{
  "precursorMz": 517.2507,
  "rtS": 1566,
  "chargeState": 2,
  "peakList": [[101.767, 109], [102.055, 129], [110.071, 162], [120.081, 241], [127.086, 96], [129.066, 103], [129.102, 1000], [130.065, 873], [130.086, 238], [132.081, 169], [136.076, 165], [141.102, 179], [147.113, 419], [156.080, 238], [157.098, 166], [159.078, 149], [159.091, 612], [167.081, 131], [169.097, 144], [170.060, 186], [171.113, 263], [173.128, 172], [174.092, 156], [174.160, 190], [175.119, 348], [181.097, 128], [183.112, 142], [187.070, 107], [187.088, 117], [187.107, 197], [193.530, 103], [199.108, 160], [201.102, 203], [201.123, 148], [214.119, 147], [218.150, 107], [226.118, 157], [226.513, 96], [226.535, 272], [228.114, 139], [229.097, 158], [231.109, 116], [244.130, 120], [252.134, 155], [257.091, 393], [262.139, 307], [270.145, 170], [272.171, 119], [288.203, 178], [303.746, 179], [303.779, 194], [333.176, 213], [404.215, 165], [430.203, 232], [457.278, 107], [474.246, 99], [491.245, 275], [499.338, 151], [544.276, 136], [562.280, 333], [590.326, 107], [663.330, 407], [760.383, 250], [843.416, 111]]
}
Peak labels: 147.113 -> y1 | 262.139 -> y2 | 333.176 -> y3 | 404.215 -> y4 | 491.245 -> y5 | 562.280 -> y6 | 663.330 -> y7 | 760.383 -> y8 | 129.102 -> y1-H2O | 130.086 -> y1-NH3 | 244.130 -> y2-H2O | 544.276 -> y6-H2O | 252.134 -> internal PTA-H2O | 270.145 -> internal PTA | 159.091 -> imm(W)
Peptide call: WSPTASAADK, secure
Chemical formula: C45H68N12O16 | Theoretical neutral mass: 1032.4876 Da | Cleavages seen: 8 of 9 | Protein: Staphylococcal nuclease domain-containing protein 1 (Tudor-SN, Q9W0S7) | Protein's organism: Drosophila melanogaster | Neutral mass: 1032.487 Da

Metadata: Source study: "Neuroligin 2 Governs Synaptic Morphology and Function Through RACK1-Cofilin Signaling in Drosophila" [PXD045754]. Derived from Drosophila melanogaster. Recorded for this sample: extract: affinity pull-down. The protease used was trypsin. The peptide ions were fragmented by HCD; the mass spectrometer was Q Exactive.